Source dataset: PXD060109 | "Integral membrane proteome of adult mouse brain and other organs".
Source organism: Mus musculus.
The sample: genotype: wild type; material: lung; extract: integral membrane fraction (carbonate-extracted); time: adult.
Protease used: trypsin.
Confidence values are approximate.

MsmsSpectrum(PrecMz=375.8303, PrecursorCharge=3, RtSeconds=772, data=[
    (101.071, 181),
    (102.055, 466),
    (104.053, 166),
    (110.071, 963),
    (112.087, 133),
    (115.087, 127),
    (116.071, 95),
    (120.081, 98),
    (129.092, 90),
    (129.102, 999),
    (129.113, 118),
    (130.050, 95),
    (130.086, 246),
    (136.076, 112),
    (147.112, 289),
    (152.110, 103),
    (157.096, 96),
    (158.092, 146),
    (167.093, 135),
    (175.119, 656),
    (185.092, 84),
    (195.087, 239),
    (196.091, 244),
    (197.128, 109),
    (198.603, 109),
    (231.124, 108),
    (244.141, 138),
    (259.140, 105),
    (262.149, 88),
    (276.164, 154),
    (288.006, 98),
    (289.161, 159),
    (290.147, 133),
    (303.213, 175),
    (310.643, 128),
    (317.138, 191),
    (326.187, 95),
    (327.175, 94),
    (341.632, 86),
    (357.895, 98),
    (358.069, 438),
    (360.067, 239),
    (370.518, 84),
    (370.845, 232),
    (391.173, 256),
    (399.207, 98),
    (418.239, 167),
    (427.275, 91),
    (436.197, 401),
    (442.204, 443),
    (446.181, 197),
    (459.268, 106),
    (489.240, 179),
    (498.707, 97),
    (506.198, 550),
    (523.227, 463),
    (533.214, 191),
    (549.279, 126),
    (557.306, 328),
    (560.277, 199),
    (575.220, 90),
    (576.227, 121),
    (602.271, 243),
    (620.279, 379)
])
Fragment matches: y1 at 175.119, y2 at 276.164, y3 at 436.197, y4 at 523.227, y5 at 620.279, y5^2 at 310.643, b2 at 244.141, b3 at 391.173, b3^2 at 196.091, b4 at 506.198, y1-NH3 at 158.092, y2-NH3 at 259.140, y5-H2O at 602.271, b3-CH4SO at 327.175, b4-CH4SO at 442.204, a1 at 129.113, immonium M at 104.053, immonium R-NH3 at 112.087
Peptide call: RSM[+15.9949]DPSC[+57.0215]TR
Reliability: high, 99%
Modifications: oxidation on M3 and carbamidomethylation on C7
Chemical formula: C41H72N16O17S2
Calculated monoisotopic mass: 1124.4703 Da
Precursor error: -1.1 ppm
Matched intensity: 35%
Bonds covered: 7 of 8
Source protein: Myeloid-associated differentiation marker (Myadm, O35682)
Protein positions: 267-275
Residues the ladder does not order: R1-S2
Probably co-isolated: RC[+57.0215]EEMDRK, charge 3, m/z 375.17; its peaks: y1 at 147.112, y2 at 303.213, b2 at 317.138, y3 at 418.239, b3 at 446.181, y4 at 549.279, b4 at 575.220